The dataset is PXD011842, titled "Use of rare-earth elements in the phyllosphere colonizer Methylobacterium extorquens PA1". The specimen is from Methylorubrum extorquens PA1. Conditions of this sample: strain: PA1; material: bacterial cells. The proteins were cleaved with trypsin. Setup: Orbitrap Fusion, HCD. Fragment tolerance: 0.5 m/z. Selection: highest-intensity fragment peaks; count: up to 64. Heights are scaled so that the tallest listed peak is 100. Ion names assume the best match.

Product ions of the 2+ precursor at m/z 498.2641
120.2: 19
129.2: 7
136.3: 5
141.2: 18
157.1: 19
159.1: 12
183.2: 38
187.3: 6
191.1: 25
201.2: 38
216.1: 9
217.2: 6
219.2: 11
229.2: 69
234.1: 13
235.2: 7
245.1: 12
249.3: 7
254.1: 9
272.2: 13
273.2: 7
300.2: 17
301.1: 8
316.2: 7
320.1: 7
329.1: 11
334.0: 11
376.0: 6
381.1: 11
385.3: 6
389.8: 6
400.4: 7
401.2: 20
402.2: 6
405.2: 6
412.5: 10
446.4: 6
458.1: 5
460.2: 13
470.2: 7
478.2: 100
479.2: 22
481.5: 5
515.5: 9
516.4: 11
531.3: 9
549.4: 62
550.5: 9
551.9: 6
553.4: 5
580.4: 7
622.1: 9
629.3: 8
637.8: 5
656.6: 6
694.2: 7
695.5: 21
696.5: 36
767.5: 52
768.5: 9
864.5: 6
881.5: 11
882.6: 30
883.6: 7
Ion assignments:
* 120.2 = immonium F
* 129.2 = y1-H2O
* 201.2 = a2
* 216.1 = y2-H2O
* 229.2 = b2
* 234.1 = y2
* 272.2 = a3
* 300.2 = b3
* 381.1 = y3
* 478.2 = y4
* 479.2 = y4 M+1
* 531.3 = y5-H2O
* 549.4 = y5
* 550.5 = y5 M+1
* 696.5 = y6
* 767.5 = y7
* 768.5 = y7 M+1
* 864.5 = y8-H2O
* 882.6 = y8
* 883.6 = y8 M+1
ID: LDAFAPFSK (prob. 99%)
Modifications: none; Chemical formula: C48H70N10O13; Calculated monoisotopic mass: 994.5124 Da; Error: +1.3 ppm; Explained intensity: 55%; Bonds covered: 7 of 8; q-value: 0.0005; Residues the ladder does not order: S8-K9